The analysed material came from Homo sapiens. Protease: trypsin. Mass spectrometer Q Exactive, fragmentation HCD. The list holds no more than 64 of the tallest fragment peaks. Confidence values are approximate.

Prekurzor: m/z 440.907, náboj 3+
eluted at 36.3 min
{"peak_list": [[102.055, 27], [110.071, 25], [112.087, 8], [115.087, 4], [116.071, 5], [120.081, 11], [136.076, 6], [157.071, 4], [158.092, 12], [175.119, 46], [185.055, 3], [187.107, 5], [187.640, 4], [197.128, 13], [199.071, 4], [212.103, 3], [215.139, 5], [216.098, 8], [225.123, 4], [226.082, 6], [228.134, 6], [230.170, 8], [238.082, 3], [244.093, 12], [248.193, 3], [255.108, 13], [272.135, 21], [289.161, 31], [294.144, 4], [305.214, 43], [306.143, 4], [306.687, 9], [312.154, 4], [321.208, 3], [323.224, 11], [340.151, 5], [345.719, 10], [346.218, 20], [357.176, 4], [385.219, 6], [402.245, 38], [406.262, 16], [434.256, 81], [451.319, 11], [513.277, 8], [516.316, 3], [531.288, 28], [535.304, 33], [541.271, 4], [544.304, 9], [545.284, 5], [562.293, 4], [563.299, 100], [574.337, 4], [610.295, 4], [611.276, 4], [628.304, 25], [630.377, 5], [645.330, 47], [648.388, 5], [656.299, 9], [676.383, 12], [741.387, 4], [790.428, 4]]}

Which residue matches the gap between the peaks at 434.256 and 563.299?
A residue mass of 129.043, that of glutamate (E), matches the observed gap of 129.043.

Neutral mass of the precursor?
1319.699 Da, i.e. (m/z − 1.00728) × 3.

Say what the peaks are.
175.12 (y1 +R), 289.16 (y2 +N), 402.25 (y3 +L), 531.29 (y4 +E), 645.33 (y5 +N), 434.26 (b1 +[+304.2071]-E), 563.30 (b2 +E), 676.38 (b3 +I), 790.43 (b4 +N), 158.09 (y1-NH3), 272.14 (y2-NH3), 385.22 (y3-NH3), 513.28 (y4-H2O), 628.30 (y5-NH3), 741.39 (y6-NH3), 545.28 (b2-H2O), 406.26 (a1), 535.30 (a2), 648.39 (a3), 216.10 (int. NE-CO), 226.08 (int. NE-H2O), 228.13 (int. IN), 244.09 (int. NE), 357.18 (int. EIN), 102.06 (Imm-E), 112.09 (Imm-R-NH3), 305.21 (whole tag)

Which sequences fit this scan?
1. [+304.2071]-EEINELNR	confident, 99%

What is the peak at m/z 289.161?
The ion y2 accounts for m/z 289.161: the last 2 residues (NR), charge 1+.

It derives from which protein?
Keratin, type II cuticular Hb3 (KRT83, P78385), residues 325 to 332 (not unique: other genes encoding it, 4).